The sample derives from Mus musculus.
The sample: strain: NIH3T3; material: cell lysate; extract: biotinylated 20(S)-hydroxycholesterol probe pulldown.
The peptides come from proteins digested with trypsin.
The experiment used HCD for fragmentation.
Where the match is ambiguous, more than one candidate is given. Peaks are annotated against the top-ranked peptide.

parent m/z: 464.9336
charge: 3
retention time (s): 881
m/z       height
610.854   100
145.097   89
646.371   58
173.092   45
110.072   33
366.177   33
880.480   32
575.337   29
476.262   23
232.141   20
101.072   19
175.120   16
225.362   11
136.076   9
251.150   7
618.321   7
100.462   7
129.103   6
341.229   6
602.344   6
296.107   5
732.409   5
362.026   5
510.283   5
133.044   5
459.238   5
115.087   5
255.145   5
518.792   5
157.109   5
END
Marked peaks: y1 +R (175.120), y4 +FGP (476.262), y6 +GI (646.371), y8 +PH (880.480), y9++ +R (518.792), y10++ +I (575.337), y11++ +A (610.854), b2 +TA (173.092), y1-H2O (157.109), y2-NH3 (255.145), y4-NH3 (459.238), y9-NH3++ (510.283), y11-NH3++ (602.344), a2 (145.097), int(AIR) (341.229), immonium H (110.072)
Possible peptides:
  TAAIRPHGIFGPR - 99%
Calculated mass: 1391.7786 Da | Precursor mass error: +0.3 ppm | Bonds covered: 7 of 12 | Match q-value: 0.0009 | From protein: Sterol-4-alpha-carboxylate 3-dehydrogenase, decarboxylating (Nsdhl, Q9R1J0) | Measured neutral mass: 1391.779 Da | Order not shown by the fragments: T1-A2, P6-H7, G8-I9, F10-P12